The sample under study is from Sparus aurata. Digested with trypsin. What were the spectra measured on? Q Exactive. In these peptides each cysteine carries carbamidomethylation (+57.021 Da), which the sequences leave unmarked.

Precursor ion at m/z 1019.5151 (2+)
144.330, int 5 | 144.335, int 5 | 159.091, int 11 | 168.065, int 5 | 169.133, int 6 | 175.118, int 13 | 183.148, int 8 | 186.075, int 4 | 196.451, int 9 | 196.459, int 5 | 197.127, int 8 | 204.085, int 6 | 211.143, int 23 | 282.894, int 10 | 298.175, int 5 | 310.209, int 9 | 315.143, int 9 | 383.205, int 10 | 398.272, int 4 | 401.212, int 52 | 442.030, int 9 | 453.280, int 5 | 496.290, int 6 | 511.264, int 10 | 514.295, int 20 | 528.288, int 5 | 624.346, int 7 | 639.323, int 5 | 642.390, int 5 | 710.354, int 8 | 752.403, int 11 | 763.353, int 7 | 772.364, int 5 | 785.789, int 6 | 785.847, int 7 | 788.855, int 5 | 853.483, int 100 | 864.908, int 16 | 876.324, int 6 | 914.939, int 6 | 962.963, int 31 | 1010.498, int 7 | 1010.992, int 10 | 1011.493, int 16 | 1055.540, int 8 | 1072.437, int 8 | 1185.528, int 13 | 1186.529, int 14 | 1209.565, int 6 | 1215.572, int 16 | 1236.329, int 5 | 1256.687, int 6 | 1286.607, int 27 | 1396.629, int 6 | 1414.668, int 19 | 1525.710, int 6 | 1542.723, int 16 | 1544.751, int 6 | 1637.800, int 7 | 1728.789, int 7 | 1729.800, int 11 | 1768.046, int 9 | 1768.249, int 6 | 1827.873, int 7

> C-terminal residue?
R, arginine.

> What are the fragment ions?
159.091  W immonium
169.133  internal PV-CO
175.118  y1
183.148  a2
197.127  internal PV
211.143  b2
310.209  b3
315.143  internal WQ
383.205  y3-H2O
401.212  y3
453.280  internal PNKL
496.290  b4
511.264  internal PVWQ
514.295  y4
624.346  b5
639.323  internal PVWQQ
642.390  y5
710.354  internal PVWQQA
752.403  b6
763.353  y13-NH3 2+
853.483  y7
864.908  y14 2+
962.963  y16 2+
1010.498  precursor-H2O 2+
1010.992  precursor-NH3 2+
1011.493  precursor-NH3 2+ iso1
1055.540  y9
1185.528  b10
1186.529  b10 iso1
1215.572  y10
1286.607  y11
1396.629  b12
1414.668  y12
1525.710  y13-NH3
1542.723  y13
1637.800  b14
1728.789  y14
1729.800  y14 iso1
1827.873  y15

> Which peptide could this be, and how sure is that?
IPVWQQACSDPNKLPER
Confidence: almost certain

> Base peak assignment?
The ion at m/z 853.483 is y7, corresponding to the last 7 residues (PNKLPER), charge 1+.

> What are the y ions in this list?
y1, y3, y4, y5, y7, y9, y10, y11, y12, y13, y14, y15 and y16.